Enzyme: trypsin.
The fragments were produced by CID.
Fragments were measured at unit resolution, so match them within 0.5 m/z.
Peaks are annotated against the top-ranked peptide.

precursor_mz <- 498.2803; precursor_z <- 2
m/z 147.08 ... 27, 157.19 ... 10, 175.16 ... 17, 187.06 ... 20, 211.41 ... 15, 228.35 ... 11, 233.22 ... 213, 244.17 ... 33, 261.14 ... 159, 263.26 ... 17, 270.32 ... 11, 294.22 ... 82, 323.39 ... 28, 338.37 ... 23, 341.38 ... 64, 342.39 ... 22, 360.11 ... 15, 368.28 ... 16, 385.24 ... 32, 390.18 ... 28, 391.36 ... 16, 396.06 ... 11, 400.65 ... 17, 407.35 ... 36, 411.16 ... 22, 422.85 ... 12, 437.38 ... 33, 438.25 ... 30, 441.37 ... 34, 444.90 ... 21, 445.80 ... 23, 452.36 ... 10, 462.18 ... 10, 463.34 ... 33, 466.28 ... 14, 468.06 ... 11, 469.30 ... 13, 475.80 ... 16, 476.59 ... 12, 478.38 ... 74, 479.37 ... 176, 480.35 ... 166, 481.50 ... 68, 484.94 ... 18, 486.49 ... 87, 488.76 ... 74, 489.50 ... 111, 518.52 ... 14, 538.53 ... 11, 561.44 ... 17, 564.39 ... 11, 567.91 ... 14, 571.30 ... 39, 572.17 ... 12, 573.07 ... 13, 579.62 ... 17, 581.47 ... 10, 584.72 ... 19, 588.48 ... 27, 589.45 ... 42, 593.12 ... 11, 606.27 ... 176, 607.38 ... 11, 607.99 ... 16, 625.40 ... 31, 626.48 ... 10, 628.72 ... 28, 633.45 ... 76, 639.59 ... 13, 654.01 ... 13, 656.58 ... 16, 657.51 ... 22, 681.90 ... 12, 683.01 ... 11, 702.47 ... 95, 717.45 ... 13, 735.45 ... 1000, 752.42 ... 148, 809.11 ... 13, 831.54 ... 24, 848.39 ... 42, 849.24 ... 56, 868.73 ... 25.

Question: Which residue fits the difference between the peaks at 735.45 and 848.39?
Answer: That is a gap of 112.94, so it matches leucine or isoleucine (L/I) (residue mass 113.08).

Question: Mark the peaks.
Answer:
m/z 147.08: y1
m/z 294.22: y2
m/z 407.35: y3
m/z 478.38: y4
m/z 606.27: y5
m/z 735.45: y6
m/z 848.39: y7
m/z 261.14: b2
m/z 702.47: b6
m/z 571.30: b5-H2O
m/z 233.22: a2
m/z 489.50: p-H2O++
m/z 572.17: b5-H2O M+1
m/z 607.38: y5 M+1

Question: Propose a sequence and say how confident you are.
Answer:
- FLEQAIFK [very high]

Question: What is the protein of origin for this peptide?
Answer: Actin-related protein 3 (CGI_10019489, K1QLZ1), residues 97 to 104 (not unique: other genes encoding it, 1).